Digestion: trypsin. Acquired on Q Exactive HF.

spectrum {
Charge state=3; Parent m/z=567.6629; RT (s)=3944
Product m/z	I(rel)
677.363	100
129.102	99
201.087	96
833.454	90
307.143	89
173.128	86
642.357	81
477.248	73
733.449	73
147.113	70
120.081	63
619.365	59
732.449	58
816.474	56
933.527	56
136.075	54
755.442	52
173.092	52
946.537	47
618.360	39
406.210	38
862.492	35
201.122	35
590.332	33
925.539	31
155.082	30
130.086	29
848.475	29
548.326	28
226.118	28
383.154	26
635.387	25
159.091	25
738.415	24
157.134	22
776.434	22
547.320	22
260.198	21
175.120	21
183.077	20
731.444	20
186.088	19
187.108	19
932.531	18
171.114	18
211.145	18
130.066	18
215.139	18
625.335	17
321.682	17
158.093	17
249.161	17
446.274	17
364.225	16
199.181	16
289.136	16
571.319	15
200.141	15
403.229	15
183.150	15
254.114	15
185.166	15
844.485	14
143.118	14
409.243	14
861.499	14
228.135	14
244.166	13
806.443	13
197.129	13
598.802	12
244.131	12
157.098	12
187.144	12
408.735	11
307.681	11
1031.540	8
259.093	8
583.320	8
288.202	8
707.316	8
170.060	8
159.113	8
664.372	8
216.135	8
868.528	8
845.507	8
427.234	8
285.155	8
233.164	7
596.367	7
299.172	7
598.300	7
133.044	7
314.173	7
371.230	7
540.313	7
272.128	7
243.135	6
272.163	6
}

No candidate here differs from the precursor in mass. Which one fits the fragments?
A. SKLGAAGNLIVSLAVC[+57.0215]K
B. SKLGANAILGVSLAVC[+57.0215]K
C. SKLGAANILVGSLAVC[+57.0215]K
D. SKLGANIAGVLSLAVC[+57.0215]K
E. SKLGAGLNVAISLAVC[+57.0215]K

B

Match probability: 99%
Peak identities:
ion	m/z
y1	147.113
y2	307.143
y3	406.210
y4	477.248
y5	590.332
y6	677.363
y7	776.434
y8	833.454
y9	946.537
b2	216.135
b6	571.319
b7	642.357
b7 2+	321.682
b8	755.442
b9	868.528
b10	925.539
y1-H2O	129.102
y1-NH3	130.086
b7-NH3	625.335
b8-NH3	738.415
b12-H2O 2+	547.320
NAI internal	299.172
VSLA internal	371.230
immonium C(cam)	133.044